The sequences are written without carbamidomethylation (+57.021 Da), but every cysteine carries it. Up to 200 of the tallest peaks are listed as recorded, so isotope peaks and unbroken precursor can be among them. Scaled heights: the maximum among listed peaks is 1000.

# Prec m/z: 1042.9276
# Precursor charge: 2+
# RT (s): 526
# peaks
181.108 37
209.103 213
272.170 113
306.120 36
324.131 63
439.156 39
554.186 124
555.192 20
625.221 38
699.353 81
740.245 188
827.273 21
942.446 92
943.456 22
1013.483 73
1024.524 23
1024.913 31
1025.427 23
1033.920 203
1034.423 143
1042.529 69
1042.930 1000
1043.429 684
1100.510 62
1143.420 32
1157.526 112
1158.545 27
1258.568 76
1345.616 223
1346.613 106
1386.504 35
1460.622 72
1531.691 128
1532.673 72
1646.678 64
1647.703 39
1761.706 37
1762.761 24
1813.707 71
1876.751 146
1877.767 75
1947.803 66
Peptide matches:
#1 HADDDADSTGSAGGEGGQGQPR: 0.99
Modified residues: none
Calculated mass: 2083.8427 Da
Precursor error: -1.0 ppm
Bonds covered: 14 of 21
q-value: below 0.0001
Observed mass: 2083.841 Da
Fragment matches: 181.108 = a2 | 209.103 = b2 | 272.170 = y2 | 306.120 = b3-18 | 324.131 = b3 | 439.156 = b4 | 554.186 = b5 | 555.192 = b5 13C | 625.221 = b6 | 699.353 = y7 | 740.245 = b7 | 827.273 = b8 | 942.446 = y10 | 943.456 = y10 13C | 1013.483 = y11 | 1033.920 = prec-18^2+ | 1034.423 = prec-18^2+ 13C | 1042.930 = prec^2+ | 1043.429 = prec^2+ 13C | 1100.510 = y12 | 1143.420 = b12 | 1157.526 = y13 | 1258.568 = y14 | 1345.616 = y15 | 1346.613 = y15 13C | 1386.504 = b15 | 1460.622 = y16 | 1531.691 = y17 | 1646.678 = y18 | 1761.706 = y19 | 1813.707 = b20 | 1876.751 = y20 | 1877.767 = y20 13C | 1947.803 = y21

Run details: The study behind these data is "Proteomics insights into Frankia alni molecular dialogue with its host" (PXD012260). Derived from Frankia alni ACN14a. Proteomic profiling of the nitrogen-fixing actinobacterium Frankia alni ACN14a to define proteins involved in its molecular dialogue with its actinorhizal plant host. Sample details: strain: ACN14a. Enzymatic digestion was performed using trypsin. MS/MS acquired on Q Exactive.